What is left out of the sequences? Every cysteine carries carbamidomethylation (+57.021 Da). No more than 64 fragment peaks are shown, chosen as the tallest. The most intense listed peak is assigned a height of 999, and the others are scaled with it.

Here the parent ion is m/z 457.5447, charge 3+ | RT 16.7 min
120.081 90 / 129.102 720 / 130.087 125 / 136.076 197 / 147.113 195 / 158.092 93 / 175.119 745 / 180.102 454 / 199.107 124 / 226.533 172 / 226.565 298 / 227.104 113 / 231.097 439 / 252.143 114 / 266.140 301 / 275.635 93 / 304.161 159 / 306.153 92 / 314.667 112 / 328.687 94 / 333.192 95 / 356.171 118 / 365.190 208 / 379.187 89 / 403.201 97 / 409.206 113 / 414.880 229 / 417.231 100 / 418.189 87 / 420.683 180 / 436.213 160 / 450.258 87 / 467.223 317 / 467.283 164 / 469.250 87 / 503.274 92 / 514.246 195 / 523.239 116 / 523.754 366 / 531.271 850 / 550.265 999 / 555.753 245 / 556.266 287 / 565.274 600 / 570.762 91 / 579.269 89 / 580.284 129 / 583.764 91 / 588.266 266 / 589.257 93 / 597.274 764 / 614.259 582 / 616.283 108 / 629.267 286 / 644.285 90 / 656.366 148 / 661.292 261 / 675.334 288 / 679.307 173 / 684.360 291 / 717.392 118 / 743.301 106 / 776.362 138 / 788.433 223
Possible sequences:
1. LM[Oxidation]RNPEM[Oxidation]YER (50%)
2. IM[Oxidation]RNPEM[Oxidation]YER (50%)
These differ only by I and L, which have the same mass.
Ion assignments (first sequence): imm Y at 136.08 | y1-17 at 158.09 | y1 at 175.12 | b4^2 at 266.14 | y2 at 304.16 | b5-17^2 at 306.15 | b5^2 at 314.67 | b6^2 at 379.19 | b3 at 417.23 | int M[Oxidation]RN at 418.19 | y6^2 at 420.68 | parent-64^3 at 436.21 | y3 at 467.22 | a4 at 503.27 | b4-17 at 514.25 | y8-64^2 at 523.75 | b4 at 531.27 | y4-64 at 550.27 | y8^2 at 555.75 | y9-64^2 at 597.27 | y4 at 614.26 | y9^2 at 629.27 | y5-64 at 679.31 | y5 at 743.30 | y6-64 at 776.36

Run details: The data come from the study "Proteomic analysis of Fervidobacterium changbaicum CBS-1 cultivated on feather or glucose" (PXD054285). Sample species: Fervidobacterium changbaicum. The sample: strain: CBS-1; genome: CP026721. Protease used: trypsin. The instrument was Orbitrap Exploris 480.